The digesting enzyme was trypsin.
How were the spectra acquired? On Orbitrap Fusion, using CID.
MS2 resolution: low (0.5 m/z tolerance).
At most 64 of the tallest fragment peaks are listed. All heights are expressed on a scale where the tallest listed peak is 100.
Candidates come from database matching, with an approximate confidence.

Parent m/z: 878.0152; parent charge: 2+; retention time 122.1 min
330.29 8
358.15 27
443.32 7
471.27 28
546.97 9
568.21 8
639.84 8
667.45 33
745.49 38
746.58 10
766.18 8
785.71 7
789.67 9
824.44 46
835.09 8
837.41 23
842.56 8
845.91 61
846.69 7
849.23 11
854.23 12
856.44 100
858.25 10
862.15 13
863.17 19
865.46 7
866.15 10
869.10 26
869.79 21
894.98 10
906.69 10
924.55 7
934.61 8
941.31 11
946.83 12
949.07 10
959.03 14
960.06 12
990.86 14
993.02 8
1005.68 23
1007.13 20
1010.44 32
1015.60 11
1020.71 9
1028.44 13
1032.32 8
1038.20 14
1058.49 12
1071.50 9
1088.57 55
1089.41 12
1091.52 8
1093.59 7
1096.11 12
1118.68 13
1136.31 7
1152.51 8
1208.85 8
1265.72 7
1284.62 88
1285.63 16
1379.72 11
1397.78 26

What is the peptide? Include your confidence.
{"[TMT6plex]-QLPVPMDAALNK[TMT6plex]": "almost certain"}

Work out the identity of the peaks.
745.49: y5
1088.57: y8 +PMD
1284.62: y10 +PV
1397.78: y11 +L
358.15: b1 +[TMT6plex]-Q
471.27: b2 +L
568.21: b3 +P
667.45: b4 +V
1010.44: b7 +PMD
1152.51: b9 +AA
1265.72: b10 +L
1379.72: b11 +N
1071.50: y8-NH3
330.29: a1
443.32: a2
869.10: p-H2O++
746.58: y5 isotope
1089.41: y8 isotope
1285.63: y10 isotope

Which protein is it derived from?
Ubiquitin carboxyl-terminal hydrolase 5 (USP5, P45974), residues 488 to 499.

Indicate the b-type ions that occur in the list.
b1, b2, b3, b4, b7, b9, b10 and b11.

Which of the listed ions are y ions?
y5, y8, y10 and y11.

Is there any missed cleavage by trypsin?
None were missed.